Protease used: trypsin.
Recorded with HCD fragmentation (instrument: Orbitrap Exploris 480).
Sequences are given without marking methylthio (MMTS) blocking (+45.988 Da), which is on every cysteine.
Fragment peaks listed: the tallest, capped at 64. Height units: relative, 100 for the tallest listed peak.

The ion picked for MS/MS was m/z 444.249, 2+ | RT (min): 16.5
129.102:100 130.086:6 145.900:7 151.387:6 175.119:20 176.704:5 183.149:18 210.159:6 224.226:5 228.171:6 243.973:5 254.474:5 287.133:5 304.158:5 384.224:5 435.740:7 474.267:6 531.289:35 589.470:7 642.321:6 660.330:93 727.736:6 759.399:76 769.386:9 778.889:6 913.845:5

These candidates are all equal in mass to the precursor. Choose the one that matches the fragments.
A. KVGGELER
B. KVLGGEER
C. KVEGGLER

Option C, KVEGGLER. Matching b and y ions: 5 for A, 5 for B and 7 for C.

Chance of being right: 99%
Fragment assignments:
y1+	175.119
y2+	304.158
y4+	474.267
y5+	531.289
y6+	660.330
y7+	759.399
b2+	228.171
y2-NH3+	287.133
y6-H2O+	642.321
b2-H2O+	210.159
parent-NH3++	435.740